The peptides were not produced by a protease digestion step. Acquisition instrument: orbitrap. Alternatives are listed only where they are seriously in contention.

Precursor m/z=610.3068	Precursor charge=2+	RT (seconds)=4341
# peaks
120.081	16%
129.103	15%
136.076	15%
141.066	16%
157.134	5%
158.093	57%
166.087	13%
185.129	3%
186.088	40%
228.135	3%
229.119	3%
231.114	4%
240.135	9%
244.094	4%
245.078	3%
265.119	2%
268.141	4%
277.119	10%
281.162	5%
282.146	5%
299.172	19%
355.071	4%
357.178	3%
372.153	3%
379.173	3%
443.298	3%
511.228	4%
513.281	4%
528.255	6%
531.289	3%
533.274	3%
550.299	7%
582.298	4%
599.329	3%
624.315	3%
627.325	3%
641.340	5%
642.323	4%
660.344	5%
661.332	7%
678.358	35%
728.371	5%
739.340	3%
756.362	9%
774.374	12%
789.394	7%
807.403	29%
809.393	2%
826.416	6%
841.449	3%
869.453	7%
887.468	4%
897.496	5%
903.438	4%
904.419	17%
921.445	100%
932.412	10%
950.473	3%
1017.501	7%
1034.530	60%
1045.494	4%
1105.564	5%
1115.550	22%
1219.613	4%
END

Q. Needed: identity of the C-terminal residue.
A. Phenylalanine, written F.

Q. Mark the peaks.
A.
Imm-F 120.081
internal-AL-CO 157.134
a2 158.093
y1 166.087
internal-AL 185.129
b2 186.088
internal-LN 228.135
internal-VE 229.119
internal-NE 244.094
y2-H2O 277.119
b3-H2O 281.162
b3-NH3 282.146
b3 299.172
internal-LNE 357.178
internal-NEQ 372.153
internal-EQRV 513.281
internal-NEQR 528.255
y4-NH3 533.274
y4 550.299
y5-H2O 660.344
y5-NH3 661.332
y5 678.358
y6-H2O 789.394
y6 807.403
b7-NH3 809.393
b7 826.416
y7-H2O 903.438
y7-NH3 904.419
y7 921.445
y8-NH3 1017.501
y8 1034.530
y9 1105.564
prec 1219.613

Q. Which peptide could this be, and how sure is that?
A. NALNEQRVEF (prob. 0.99)

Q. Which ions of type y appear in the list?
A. y1, y4, y5, y6, y7, y8 and y9.

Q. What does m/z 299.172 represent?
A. m/z 299.172 represents b3, namely the first 3 residues (NAL), charge 1+.

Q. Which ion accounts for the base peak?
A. Peak at m/z 921.445, assigned y7: the last 7 residues (NEQRVEF), charge 1+.